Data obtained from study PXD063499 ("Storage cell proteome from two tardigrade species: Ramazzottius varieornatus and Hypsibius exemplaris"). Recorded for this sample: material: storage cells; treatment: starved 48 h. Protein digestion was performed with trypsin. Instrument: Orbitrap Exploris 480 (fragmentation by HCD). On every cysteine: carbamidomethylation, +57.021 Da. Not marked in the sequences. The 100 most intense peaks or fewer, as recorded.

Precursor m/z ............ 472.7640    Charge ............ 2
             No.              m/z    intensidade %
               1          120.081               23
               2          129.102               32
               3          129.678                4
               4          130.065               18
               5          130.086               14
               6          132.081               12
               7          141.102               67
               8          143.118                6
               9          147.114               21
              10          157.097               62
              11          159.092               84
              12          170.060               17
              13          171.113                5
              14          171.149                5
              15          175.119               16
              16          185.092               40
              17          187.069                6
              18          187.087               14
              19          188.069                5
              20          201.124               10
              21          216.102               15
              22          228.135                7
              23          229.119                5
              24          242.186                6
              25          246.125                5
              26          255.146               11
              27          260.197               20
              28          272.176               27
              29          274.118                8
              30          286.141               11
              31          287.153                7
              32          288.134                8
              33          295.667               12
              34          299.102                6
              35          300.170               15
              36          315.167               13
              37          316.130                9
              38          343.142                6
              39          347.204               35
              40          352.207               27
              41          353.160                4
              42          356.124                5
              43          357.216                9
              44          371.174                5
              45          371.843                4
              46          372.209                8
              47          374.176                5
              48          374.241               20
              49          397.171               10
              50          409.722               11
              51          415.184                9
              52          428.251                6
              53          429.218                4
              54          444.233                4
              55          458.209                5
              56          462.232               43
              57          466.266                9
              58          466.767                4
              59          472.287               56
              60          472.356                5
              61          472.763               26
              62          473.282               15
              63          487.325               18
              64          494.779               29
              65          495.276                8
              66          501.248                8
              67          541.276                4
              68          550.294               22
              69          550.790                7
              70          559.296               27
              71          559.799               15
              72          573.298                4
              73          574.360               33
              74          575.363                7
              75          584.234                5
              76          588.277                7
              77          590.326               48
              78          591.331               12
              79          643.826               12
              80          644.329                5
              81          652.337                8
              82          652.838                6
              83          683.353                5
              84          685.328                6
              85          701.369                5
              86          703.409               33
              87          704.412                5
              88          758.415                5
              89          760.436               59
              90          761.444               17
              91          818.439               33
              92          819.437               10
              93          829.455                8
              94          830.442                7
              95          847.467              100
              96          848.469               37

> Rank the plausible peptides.
  PSWSINIK [0.99]

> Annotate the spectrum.
y7 847.467 | imm. W 159.092 | a2 157.097 | y6 760.436 | b2 185.092 | y7+i 848.469 | y5 574.360 | y1-18 129.102 | p^2 472.763 | y1 147.114 | y3 374.241 | y2 260.197 | y4 487.325 | y6+i 761.444 | y1-17 130.086 | int(SIN) 315.167 | y3-17 357.216 | int(WSIN) 501.248 | y7-18 829.455 | y6-17^2 372.209 | y5+i 575.363 | y7-17 830.442 | int(SINI) 428.251 | y2-18 242.186 | b6 685.328 | b4 458.209 | b3 371.174 | b3-18 353.160